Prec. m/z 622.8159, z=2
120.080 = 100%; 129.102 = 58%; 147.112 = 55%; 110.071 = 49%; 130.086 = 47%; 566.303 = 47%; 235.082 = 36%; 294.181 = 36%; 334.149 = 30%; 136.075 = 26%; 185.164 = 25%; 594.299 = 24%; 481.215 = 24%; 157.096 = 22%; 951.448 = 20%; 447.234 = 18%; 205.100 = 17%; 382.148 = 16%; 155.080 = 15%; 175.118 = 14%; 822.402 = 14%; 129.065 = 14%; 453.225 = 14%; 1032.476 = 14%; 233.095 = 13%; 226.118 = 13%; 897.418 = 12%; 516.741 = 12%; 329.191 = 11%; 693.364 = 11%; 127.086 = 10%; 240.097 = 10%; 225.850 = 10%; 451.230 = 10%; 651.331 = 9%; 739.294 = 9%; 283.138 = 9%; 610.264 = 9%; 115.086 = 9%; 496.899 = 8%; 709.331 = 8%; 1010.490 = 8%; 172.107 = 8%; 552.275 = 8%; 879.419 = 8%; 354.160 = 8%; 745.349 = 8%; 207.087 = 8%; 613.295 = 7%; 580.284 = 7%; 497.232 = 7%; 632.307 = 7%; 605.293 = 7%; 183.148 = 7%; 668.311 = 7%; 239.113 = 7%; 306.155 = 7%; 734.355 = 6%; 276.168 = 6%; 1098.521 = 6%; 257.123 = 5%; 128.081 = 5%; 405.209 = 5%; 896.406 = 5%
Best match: LVN(-nh3)HFVEEFK (fair, 75%); or something else (speculative, 25%)
Observed mass: 1243.617 Da
Fragment assignments: 147.112 y1 | 294.181 y2 | 651.331 y5 | 1032.476 y8 | 516.741 y8^2 | 447.234 b4 | 594.299 b5 | 693.364 b6 | 822.402 b7 | 951.448 b8 | 1098.521 b9 | 129.102 y1-18 | 130.086 y1-17 | 276.168 y2-18 | 405.209 y3-18 | 185.164 a2 | 566.303 a5 | 207.087 internal N(-nh3)H-28 | 235.082 internal N(-nh3)H | 334.149 internal VN(-nh3)H | 382.148 internal N(-nh3)HF | 481.215 internal VN(-nh3)HF | 110.071 imm H | 120.080 imm F

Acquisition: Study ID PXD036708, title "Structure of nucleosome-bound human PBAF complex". The sample comes from Homo sapiens. Sample details: strain: Expi293F; material: purified recombinant PBAF complex bound to acetylated nucleosome; treatment: DSS cross-linking with ADP-BeF3. The protein sample was treated with trypsin for digestion. Setup: Q Exactive, HCD.